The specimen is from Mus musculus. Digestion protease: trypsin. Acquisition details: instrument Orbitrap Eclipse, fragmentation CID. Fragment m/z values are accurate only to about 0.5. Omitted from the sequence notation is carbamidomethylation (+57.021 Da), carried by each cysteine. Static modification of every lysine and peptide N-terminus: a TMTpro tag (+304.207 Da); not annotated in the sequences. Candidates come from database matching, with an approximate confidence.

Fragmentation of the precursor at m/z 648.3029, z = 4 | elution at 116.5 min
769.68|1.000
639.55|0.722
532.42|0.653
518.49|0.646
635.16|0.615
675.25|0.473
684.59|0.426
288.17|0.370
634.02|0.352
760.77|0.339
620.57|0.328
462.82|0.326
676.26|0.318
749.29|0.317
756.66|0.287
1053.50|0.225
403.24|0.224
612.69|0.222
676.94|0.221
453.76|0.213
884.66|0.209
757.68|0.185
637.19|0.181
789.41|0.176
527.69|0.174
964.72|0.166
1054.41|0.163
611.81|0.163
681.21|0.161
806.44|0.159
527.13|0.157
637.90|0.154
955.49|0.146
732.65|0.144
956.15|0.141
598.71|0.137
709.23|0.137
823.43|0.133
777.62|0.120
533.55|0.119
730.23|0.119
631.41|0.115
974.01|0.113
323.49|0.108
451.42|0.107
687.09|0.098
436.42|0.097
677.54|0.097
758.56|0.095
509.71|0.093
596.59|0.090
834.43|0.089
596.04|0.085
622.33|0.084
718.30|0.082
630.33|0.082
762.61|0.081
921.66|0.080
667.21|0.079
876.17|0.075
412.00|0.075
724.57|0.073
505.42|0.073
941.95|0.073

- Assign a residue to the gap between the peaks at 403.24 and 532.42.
  Here the gap is 129.18, a match for glutamate (E) with its residue mass of 129.04.

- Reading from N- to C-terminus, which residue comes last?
  Arginine, i.e. R.

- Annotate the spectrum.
  288.17 [y2 +IR] | 403.24 [y3 +D] | 532.42 [y4 +E] | 789.41 [y7 +GSL] | 769.68 [y14^2] | 884.66 [y16^2 +TE] | 823.43 [b4] | 1053.50 [b6 +TE] | 667.21 [y13-H2O^2] | 876.17 [y16-NH3^2] | 533.55 [y4 isotope] | 1054.41 [b6 isotope]

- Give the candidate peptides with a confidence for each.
  MCINTEWGAFGDDGSLEDIR, 99%

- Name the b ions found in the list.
  b4 and b6.

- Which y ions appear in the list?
  y2, y3, y4, y7, y14 and y16.

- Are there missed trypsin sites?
  It has none.